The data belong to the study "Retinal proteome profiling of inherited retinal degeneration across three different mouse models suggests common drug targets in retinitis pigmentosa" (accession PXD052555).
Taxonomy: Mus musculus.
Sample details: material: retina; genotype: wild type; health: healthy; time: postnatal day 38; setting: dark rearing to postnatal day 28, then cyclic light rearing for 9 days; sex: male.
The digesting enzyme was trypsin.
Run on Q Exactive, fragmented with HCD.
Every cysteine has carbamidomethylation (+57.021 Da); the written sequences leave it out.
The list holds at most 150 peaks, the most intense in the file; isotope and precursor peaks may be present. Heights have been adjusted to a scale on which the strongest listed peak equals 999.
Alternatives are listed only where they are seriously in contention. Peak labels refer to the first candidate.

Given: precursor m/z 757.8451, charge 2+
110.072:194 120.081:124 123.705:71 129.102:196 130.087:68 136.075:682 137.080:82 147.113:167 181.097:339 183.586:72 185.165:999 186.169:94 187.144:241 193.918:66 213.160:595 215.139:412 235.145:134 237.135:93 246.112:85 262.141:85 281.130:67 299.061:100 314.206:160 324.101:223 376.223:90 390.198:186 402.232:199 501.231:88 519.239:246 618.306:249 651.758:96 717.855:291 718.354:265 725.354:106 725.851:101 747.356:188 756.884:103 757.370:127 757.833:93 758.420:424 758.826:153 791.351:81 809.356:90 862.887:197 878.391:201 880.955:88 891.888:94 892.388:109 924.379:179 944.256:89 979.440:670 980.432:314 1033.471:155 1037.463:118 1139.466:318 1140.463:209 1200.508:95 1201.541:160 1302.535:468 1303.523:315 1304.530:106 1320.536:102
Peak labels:
* 129.102 = y1-H2O
* 130.087 = y1-NH3
* 136.075 = imm. Y
* 137.080 = imm. Y 13C
* 147.113 = y1
* 185.165 = a2
* 186.169 = a2 13C
* 213.160 = b2
* 324.101 = internal YC
* 376.223 = b3
* 390.198 = y4
* 501.231 = y5-H2O
* 519.239 = y5
* 618.306 = y6
* 747.356 = y7
* 878.391 = y8
* 979.440 = y9
* 1139.466 = y10
* 1140.463 = y10 13C
* 1302.535 = y11
Possible sequences:
* IVYCTMEVEGGEK (99%)
PTMs: only the fixed ones; Error: -2.4 ppm; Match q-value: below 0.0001; Order not shown by the fragments: I1-V2, G10-E12
Likely also present: TIVYLDGSTQTCR (2+), giving b2 215.139, b3 314.206, y7 809.356, y8 924.379, y9 1037.463